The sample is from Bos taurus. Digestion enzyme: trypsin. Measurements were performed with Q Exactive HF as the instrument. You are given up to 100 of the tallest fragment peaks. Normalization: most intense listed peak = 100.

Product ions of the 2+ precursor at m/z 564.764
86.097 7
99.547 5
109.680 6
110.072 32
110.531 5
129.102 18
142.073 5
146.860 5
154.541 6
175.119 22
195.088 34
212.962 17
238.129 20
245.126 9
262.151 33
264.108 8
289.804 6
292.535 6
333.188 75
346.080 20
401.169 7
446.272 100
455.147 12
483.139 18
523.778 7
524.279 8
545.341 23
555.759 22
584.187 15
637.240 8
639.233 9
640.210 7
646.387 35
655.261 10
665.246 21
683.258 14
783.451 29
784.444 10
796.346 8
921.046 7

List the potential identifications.
HGC[Trioxidation]HTVIASR
Match confidence: probable

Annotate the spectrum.
  86.097 Imm-L/I
  110.072 Imm-H
  175.119 y1
  195.088 b2
  245.126 y2-NH3
  262.151 y2
  333.188 y3
  346.080 b3
  446.272 y4
  455.147 a4
  483.139 b4
  545.341 y5
  555.759 precursor-H2O(2+)
  584.187 b5
  646.387 y6
  655.261 a6
  665.246 b6-H2O
  683.258 b6
  783.451 y7
  796.346 b7

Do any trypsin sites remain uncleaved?
No.

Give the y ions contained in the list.
y1, y2, y3, y4, y5, y6 and y7.

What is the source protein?
Peroxisomal 2,4-dienoyl-CoA reductase [(3E)-enoyl-CoA-producing] (DECR2, Q3ZBW6), residues 51 to 60.